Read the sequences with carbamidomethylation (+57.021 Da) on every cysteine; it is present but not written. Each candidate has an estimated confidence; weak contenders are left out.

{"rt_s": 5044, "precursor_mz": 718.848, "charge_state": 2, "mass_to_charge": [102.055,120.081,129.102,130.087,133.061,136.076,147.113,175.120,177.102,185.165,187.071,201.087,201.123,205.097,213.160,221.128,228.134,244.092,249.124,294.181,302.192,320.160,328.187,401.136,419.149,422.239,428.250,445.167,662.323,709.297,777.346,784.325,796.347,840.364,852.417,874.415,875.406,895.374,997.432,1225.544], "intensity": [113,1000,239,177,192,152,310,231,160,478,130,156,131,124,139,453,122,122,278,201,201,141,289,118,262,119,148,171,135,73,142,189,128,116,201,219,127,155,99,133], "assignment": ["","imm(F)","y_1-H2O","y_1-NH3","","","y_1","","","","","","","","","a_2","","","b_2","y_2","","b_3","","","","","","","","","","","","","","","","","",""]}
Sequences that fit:
1. TFAEIPNGFAAFK with an aluminium ion in place of three protons (+23.958 Da); the site is not settled - speculative

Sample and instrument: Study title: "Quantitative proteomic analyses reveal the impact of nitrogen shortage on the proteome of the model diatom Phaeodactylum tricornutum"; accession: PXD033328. The sample derives from Phaeodactylum tricornutum. The sample: strain: Pt1 CCMP2561; material: cells; time: 7 days. Digestion: trypsin. Instrument used: Q Exactive HF. Fragmentation used: HCD.